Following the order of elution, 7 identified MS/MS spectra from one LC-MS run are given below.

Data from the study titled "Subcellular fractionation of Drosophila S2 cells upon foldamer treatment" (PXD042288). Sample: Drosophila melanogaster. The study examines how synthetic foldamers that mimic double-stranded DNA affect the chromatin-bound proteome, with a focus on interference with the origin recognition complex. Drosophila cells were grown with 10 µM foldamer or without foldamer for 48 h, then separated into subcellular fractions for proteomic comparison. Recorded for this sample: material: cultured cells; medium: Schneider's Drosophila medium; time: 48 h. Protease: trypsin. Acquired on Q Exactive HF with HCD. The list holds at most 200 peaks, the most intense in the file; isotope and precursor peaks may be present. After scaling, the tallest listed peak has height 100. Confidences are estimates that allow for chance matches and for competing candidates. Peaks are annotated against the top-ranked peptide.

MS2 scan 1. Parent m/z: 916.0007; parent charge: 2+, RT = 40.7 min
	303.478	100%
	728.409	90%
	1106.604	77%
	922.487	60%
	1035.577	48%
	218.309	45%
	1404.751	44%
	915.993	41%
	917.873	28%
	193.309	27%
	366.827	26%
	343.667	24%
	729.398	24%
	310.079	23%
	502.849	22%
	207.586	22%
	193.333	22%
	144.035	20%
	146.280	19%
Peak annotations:
  728.409 y8
  1106.604 y12
  922.487 y10
  1035.577 y11
  1404.751 y16
Proposed peptide: VNVNGGAIALGHPIGASGAR (fairly confident, 90%)

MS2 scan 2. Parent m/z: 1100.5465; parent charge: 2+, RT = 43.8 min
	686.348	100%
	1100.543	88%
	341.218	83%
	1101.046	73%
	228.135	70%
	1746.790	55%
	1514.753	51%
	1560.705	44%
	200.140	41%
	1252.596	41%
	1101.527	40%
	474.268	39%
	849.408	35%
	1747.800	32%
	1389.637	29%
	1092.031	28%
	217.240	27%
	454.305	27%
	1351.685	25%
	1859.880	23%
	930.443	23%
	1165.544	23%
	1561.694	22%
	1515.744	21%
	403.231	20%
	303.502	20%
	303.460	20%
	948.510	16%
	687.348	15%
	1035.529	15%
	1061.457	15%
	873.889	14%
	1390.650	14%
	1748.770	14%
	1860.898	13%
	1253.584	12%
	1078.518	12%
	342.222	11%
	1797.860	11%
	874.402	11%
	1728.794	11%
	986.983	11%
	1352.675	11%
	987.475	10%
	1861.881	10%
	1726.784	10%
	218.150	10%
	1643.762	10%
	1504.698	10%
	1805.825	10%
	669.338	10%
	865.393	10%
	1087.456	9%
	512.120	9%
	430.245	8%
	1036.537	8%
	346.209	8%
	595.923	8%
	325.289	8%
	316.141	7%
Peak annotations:
  686.348 y7
  1100.543 precursor++
  341.218 b3
  1101.046 precursor++ 13C
  228.135 b2
  1746.790 y16
  1514.753 b13
  1560.705 y15
  200.140 a2
  1252.596 y12
  474.268 y5
  849.408 y8
  1747.800 y16 13C
  1389.637 y13
  1092.031 precursor-NH3++
  454.305 b4
  1351.685 b12
  1859.880 y17
  930.443 y17++
  1165.544 y11
  1515.744 b13 13C
  403.231 y4
  948.510 b8
  687.348 y7 13C
  1035.529 b9
  873.889 y16++
  1390.650 y13 13C
  1860.898 y17 13C
  1078.518 y10
  342.222 b3 13C
  1797.860 b16
  1728.794 y16-H2O
  986.983 y18++
  1726.784 b15
  218.150 y2
  865.393 y16-NH3++
  1036.537 b9 13C
  346.209 y3
Proposed peptide: NIIIWGNHSSTQYPDAGQAK (confident, 99%)

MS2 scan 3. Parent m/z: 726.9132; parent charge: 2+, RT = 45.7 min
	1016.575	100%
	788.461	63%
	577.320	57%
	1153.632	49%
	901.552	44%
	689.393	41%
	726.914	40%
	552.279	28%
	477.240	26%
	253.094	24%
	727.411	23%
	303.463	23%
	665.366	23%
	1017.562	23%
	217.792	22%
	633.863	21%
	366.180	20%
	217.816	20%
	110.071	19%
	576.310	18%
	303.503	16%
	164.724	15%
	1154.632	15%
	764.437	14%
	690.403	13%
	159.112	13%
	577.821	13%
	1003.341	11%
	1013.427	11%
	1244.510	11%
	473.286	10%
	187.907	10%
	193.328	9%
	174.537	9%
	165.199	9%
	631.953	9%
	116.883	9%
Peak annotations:
  1016.575 y10
  788.461 y8
  577.320 y11++
  1153.632 y11
  901.552 y9
  689.393 y7
  726.914 precursor++
  552.279 b5
  477.240 y5
  253.094 int(HD)
  727.411 precursor++ 13C
  665.366 b6
  633.863 y12++
  366.180 int(IHD)
  110.071 imm(H)
  576.310 y6
  1154.632 y11 13C
  764.437 b7
  690.403 y7 13C
  159.112 a2
  577.821 y11++ 13C
Proposed peptide: SVIHDIVLVGGSTR (confident, 99%)

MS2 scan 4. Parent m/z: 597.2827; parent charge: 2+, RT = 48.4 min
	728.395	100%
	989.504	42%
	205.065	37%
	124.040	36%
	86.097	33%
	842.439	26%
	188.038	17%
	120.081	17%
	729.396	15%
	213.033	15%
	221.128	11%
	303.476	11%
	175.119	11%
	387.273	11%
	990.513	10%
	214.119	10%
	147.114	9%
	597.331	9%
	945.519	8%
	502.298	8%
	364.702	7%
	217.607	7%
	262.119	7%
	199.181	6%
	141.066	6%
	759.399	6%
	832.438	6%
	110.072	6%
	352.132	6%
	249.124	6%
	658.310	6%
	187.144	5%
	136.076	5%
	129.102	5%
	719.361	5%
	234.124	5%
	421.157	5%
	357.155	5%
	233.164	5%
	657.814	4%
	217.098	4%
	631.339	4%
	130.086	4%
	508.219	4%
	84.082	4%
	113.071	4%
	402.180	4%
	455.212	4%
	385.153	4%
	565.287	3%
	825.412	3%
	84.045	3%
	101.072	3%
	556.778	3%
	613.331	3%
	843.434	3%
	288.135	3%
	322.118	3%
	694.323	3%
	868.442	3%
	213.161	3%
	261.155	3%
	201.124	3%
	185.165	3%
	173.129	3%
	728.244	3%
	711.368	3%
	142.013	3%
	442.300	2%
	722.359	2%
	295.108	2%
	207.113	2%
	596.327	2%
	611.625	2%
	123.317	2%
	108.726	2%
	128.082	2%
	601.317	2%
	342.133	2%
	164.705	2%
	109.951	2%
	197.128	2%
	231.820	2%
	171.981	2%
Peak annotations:
  728.395 y6
  989.504 y8
  205.065 b2
  86.097 imm(L/I)
  842.439 y7
  120.081 imm(F)
  729.396 y6 13C
  175.119 y1
  387.273 y3
  990.513 y8 13C
  502.298 y4
  364.702 y6++
  262.119 int(FN)
  141.066 b2-CH4SO
  352.132 b3
  234.124 int(FN-CO)
  631.339 y5
  402.180 b4-CH4SO
  455.212 int(PEDL)
  565.287 precursor-CH4SO++
  825.412 y7-NH3
  84.045 imm(E-H2O)
  613.331 y5-H2O
  288.135 b3-CH4SO
  213.161 int(LV)
  185.165 int(LV-CO)
  711.368 y6-NH3
  342.133 int(PED)
Proposed peptide: GM[Oxidation]FNPEDLVR (confident, 99%)

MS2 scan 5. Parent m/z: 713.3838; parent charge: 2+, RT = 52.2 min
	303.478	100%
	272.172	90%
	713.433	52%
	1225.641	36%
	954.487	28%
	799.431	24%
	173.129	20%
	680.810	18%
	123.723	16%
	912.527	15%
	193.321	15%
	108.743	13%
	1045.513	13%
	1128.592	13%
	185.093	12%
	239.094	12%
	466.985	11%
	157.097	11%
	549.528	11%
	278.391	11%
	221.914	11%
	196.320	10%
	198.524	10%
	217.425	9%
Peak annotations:
  272.172 y2
  1225.641 y11
  799.431 y7
  173.129 a2
  912.527 y8
  1128.592 y10
Proposed peptide: TVPSELGLELDPR (fairly confident, 90%)

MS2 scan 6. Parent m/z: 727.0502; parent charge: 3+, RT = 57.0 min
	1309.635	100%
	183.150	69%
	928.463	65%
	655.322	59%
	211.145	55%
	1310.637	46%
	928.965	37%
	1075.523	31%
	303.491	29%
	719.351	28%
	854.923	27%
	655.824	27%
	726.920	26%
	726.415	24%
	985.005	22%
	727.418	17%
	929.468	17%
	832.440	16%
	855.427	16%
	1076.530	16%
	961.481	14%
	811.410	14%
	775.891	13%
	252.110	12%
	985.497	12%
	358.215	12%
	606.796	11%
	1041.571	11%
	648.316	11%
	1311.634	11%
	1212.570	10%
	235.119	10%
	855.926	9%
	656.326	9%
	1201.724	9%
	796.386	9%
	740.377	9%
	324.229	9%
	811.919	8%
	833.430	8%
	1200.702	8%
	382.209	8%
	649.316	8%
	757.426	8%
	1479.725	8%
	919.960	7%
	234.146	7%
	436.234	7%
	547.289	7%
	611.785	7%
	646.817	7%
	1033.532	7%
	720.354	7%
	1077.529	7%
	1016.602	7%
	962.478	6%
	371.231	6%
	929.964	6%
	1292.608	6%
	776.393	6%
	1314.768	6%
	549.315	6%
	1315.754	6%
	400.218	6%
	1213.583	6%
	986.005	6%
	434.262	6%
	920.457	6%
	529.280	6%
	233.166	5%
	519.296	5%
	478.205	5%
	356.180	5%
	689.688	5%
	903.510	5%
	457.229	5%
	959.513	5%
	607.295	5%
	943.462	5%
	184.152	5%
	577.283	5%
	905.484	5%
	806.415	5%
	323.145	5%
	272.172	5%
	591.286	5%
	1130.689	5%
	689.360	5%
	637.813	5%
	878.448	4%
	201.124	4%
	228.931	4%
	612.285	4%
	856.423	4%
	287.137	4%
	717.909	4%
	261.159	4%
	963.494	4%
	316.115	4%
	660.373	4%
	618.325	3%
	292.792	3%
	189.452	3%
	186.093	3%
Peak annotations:
  1309.635 y11
  183.150 a2
  928.463 y17++
  655.322 y11++
  211.145 b2
  1310.637 y11 13C
  928.965 y17++ 13C
  1075.523 y9
  719.351 y6
  854.923 y16++
  655.824 y11++ 13C
  985.005 y18++
  929.468 y17++ 13C2
  832.440 y7
  855.427 y16++ 13C
  1076.530 y9 13C
  961.481 y8
  811.410 y15++
  775.891 y14++
  358.215 int(PIF)
  606.796 y10++
  648.316 y5
  1311.634 y11 13C2
  1212.570 y10
  235.119 int(PH)
  855.926 y16++ 13C2
  656.326 y11++ 13C2
  740.377 y13++
  324.229 b3
  811.919 y15++ 13C
  649.316 y5 13C
  757.426 b8
  1033.532 y19++
  720.354 y6 13C
  1077.529 y9 13C2
  962.478 y8 13C
  929.964 y17++ 13C3
  1292.608 y11-NH3
  776.393 y14++ 13C
  1213.583 y10 13C
  233.166 int(IF-CO)
  478.205 int(PHNE)
  689.688 y19+++ 13C
  607.295 y10++ 13C
  943.462 y8-H2O
  184.152 a2 13C
  577.283 y4
  591.286 int(PHNEI)
  689.360 y19+++
  856.423 y16++ 13C3
  287.137 int(SAAG)
  261.159 int(IF)
Proposed peptide: IPIFSAAGLPHNEIAAQIC[+58.0055]R (fairly confident, 90%)
Looks chimeric with: HNALIQEVLSLSK (2+), giving y2 234.146, b2 252.110, b3 323.145, y4 434.262, b4 436.234, b5 549.315, b7 806.415, b8 905.484, y9 1016.602, y12 1314.768

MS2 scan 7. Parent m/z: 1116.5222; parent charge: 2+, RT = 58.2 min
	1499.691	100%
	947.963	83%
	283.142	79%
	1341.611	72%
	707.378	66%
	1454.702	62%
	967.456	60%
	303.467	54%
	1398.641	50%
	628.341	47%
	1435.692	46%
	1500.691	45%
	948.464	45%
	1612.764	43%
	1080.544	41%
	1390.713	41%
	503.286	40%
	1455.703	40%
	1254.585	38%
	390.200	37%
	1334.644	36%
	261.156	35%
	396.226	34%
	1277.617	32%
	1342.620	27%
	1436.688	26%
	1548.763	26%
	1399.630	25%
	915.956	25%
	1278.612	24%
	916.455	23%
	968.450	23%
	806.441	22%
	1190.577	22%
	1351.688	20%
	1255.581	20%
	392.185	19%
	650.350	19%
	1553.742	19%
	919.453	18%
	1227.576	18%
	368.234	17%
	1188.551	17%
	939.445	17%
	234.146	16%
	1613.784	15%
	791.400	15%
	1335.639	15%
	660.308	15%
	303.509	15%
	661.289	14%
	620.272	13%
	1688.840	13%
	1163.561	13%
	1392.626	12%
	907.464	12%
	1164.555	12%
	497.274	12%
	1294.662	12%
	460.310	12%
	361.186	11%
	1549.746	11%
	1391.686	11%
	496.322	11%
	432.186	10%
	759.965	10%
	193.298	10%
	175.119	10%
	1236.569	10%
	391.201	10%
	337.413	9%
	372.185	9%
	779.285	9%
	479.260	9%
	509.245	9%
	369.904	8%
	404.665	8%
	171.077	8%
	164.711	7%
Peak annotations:
  1499.691 y14
  947.963 y18++
  283.142 int(PGQ)
  1341.611 y12
  707.378 y7
  967.456 y9
  1398.641 y13
  1435.692 y14-CH4SO
  1500.691 y14 13C
  948.464 y18++ 13C
  1612.764 y15
  1080.544 y10
  503.286 y5
  390.200 y4
  1334.644 y13-CH4SO
  261.156 y3
  396.226 int(PGQI)
  1277.617 y12-CH4SO
  1342.620 y12 13C
  1436.688 y14-CH4SO 13C
  915.956 y18-CH4SO++
  1278.612 y12-CH4SO 13C
  916.455 y18-CH4SO++ 13C
  806.441 y8
  650.350 y6
  1227.576 y11
  939.445 y18-NH3++
  1335.639 y13-CH4SO 13C
  620.272 b6
  497.274 int(PGQIT)
  391.201 y4 13C
  372.185 y4-H2O
Proposed peptide: SSYPGQITGNM[+15.9949]IC[+58.0055]VGFLEGGK (fairly confident, 90%)